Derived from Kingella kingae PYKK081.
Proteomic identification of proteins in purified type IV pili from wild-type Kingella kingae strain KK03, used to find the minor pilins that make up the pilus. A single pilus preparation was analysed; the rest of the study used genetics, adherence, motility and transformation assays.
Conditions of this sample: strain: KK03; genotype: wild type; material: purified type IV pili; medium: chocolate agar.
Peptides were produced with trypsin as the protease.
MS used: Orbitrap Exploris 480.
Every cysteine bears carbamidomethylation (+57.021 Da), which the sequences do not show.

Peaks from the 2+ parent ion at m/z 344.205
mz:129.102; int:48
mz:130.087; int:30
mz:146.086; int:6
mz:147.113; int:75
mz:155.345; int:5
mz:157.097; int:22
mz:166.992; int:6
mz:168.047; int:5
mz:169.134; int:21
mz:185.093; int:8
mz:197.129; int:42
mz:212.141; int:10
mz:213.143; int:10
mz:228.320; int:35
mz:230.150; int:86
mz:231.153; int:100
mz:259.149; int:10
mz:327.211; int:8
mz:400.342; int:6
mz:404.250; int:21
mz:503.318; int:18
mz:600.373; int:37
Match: SPVGSIK
Match confidence: 98%
Theoretical neutral mass: 686.3963 Da
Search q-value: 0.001
Protein match: Uncharacterized protein conserved in bacteria with a cystatin-like fold (NCTC10529_00249, A0AAX2J3D7)
Taxon: Kingella kingae
Observed mass: 686.395 Da
Order taken from the database: G4-I6
Annotated peaks: y1 at 147.113, y1-H2O at 129.102, y6 at 600.373, y1-NH3 at 130.087, a2 at 157.097, y4 at 404.250, y5 at 503.318, b2 at 185.093